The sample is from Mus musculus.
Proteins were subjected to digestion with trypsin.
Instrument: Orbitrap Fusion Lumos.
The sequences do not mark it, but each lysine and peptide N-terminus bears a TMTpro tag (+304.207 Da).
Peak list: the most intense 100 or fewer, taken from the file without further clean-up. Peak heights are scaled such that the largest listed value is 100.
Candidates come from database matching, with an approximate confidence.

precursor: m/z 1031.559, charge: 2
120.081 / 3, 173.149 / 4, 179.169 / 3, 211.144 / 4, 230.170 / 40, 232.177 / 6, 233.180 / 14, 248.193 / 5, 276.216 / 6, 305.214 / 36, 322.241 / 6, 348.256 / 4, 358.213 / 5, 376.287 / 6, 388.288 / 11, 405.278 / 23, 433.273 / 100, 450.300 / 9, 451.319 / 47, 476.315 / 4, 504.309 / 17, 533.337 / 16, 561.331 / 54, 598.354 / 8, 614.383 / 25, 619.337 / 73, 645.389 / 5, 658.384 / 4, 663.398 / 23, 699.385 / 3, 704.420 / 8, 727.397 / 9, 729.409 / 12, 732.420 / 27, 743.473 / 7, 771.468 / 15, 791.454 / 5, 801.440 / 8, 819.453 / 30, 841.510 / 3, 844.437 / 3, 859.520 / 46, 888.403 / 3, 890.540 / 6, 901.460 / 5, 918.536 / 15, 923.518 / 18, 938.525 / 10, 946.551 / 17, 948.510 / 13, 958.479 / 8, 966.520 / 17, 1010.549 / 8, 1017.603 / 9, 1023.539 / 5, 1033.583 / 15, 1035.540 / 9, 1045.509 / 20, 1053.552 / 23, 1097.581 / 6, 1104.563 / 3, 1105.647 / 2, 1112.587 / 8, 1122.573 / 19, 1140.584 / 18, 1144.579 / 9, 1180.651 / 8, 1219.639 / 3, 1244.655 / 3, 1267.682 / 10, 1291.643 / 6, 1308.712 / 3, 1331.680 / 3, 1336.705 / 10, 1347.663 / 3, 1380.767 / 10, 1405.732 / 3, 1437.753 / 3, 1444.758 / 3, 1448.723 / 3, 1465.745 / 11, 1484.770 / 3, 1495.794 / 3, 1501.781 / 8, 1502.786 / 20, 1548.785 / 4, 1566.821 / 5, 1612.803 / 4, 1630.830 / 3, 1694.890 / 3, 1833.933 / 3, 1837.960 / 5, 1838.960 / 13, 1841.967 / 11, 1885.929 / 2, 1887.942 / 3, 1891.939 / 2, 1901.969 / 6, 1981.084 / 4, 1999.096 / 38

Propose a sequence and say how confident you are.
1) QQPLFVSGGDDYK, 0.99

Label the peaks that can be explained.
433.273,b1
561.331,b2
451.319,y1
305.214,tag ion
614.383,y2
405.278,a1
1045.509,y7
533.337,a2
771.468,b4
918.536,b5
729.409,y3
1017.603,b6
1144.579,y8
958.479,y6
1501.781,y11
743.473,a4
890.540,a5
1291.643,y9
901.460,y5
358.213,internal PLF
1612.803,y12-NH3
658.384,b3
844.437,y4
120.081,Imm-F
1484.770,y11-NH3
1448.723,b11

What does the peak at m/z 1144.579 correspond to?
For m/z 1144.579, the assignment is y8: the last 8 residues (VSGGDDYK), charge 1+.

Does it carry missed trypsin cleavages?
Count: 0.